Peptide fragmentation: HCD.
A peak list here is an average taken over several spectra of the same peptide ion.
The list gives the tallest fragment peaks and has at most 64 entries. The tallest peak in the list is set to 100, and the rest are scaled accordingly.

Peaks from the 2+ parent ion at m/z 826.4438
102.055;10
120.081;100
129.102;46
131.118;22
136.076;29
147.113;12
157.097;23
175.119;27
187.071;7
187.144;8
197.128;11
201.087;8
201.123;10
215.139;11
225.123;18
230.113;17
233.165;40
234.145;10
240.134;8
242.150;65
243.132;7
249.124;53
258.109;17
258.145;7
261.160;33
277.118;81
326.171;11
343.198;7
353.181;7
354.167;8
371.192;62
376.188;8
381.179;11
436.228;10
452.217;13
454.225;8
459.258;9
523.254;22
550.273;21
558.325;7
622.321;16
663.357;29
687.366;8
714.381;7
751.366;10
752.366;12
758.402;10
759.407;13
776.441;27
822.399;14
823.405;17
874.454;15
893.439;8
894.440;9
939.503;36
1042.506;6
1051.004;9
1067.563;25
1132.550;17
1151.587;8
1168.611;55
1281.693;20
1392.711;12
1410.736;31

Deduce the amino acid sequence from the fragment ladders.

The uncharged mass of the precursor at m/z 826.4438 (2+) is 1650.873 Da.

From a start of water plus a proton (19.018), the y ions read from the C-terminal end:
y1 175.119: +156.101 = R
y3 436.228: +261.109 = a gap (could be F + N, in either order)
y4 550.273: +114.045 = N
y5 663.357: +113.084 = L/I
y6 776.441: +113.084 = L/I
y7 939.503: +163.062 = Y
y8 1067.563: +128.060 = Q
y9 1168.611: +101.048 = T
y10 1281.693: +113.082 = L/I
y11 1410.736: +129.043 = E
End of the y ladder to MH+: 241.14 = a gap (could be L/I + Q, in either order)

For the b series, read from the N-terminus and start from a proton (1.007):
b2 242.150: +241.143 = a gap (could be L/I + Q, in either order)
b3 371.192: +129.042 = E

Reading, N- to C-terminus: (241.143 Da)ELTQYLLN(261.109 Da)R (unresolved stretches are given as masses). Read L as L or I.

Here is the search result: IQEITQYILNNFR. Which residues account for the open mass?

Gap 241.143 -> IQ (241.143)
Gap 261.109 -> NF (261.111)
Its calculated mass is 1650.873 Da, and the precursor gives 1650.873.

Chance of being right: 0.99
Peak annotations: 175.119 (y1), 436.228 (y3), 550.273 (y4), 663.357 (y5), 776.441 (y6), 939.503 (y7), 1067.563 (y8), 1168.611 (y9), 1281.693 (y10), 1410.736 (y11), 242.150 (b2), 371.192 (b3), 759.407 (y6-NH3), 1151.587 (y9-NH3), 225.123 (b2-NH3), 353.181 (b3-H2O), 354.167 (b3-NH3), 343.198 (a3), 187.144 (int. IT-CO), 197.128 (int. IT-H2O), 215.139 (int. IT), 230.113 (int. TQ), 243.132 (int. EI), 258.109 (int. QE), 102.055 (immonium E), 120.081 (immonium F), 136.076 (immonium Y)